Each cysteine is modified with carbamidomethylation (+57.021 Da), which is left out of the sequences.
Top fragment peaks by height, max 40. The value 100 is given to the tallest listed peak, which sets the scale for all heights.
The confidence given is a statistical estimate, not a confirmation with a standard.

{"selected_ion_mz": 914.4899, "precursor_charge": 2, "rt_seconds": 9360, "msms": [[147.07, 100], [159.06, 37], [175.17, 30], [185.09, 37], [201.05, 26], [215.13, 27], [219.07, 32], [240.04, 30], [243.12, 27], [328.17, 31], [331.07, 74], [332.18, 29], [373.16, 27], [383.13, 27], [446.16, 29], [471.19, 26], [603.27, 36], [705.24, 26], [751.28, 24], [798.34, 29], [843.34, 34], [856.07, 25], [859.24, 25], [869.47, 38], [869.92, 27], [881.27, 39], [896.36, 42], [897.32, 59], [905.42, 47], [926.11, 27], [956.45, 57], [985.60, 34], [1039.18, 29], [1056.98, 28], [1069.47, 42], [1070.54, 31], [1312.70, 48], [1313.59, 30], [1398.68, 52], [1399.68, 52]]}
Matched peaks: 147.07 y1, 446.16 y3, 869.47 y7, 956.45 y8, 1069.47 y9, 1312.70 y11, 1399.68 y12, 243.12 b2, 215.13 a2, 905.42 p-H2O²⁺, 159.06 immonium W, 1070.54 y9+i, 1313.59 y11+i
Suggested sequence: EIWSNELSPVLNLWK
Match confidence: 0.99
Molecular formula: C86H130N20O24
Mass error: +4.7 ppm
Matched intensity: 38%
Backbone bonds with an ion: 8 of 14
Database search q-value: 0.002
Protein: Cytoplasmic dynein 2 heavy chain 1 (Dync2h1, Q45VK7)
Position in protein: 4033-4047
Taxon: Mus musculus
Order taken from the database: E1-I2, N5-E6, P9-N12, L13-W14

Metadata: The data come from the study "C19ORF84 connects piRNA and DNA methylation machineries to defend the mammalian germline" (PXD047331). The sample analysed here came from Mus musculus. Peptides were produced with trypsin as the protease. These are HCD spectra acquired on Orbitrap Fusion Lumos. The fragment scans are low resolution (about ±0.5 m/z).